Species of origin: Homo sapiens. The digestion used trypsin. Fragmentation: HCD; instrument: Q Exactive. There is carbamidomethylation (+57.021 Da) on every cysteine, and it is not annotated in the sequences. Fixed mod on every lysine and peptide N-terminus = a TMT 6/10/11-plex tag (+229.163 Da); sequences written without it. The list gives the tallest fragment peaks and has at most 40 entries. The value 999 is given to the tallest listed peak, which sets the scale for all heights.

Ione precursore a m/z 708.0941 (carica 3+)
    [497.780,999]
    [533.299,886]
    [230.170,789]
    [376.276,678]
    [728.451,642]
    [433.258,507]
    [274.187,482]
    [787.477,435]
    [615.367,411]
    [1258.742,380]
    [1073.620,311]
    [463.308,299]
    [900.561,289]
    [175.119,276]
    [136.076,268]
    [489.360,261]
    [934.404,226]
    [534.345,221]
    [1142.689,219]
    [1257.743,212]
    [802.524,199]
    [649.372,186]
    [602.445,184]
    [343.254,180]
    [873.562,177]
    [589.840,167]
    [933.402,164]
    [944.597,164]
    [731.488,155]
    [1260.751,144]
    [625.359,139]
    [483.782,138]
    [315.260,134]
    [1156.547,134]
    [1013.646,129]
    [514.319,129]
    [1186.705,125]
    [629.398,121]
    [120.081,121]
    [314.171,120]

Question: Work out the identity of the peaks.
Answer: 497.780 b8++, 533.299 b9++, 230.170 cleaved tag, 376.276 y1+, 728.451 b6+, 433.258 b7++, 615.367 b5+, 489.360 y2+, 802.524 y5+, 602.445 y3+, 873.562 y6+, 589.840 b10++, 944.597 y7+, 731.488 y4+, 625.359 b11++, 514.319 b4+, 314.171 EAL internal

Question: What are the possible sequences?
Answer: GAGVTLHEALAAAELLK
Probability correct: 99%

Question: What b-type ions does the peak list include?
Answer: b4, b5, b6, b7, b8, b9, b10 and b11.

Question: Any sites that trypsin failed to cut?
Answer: No.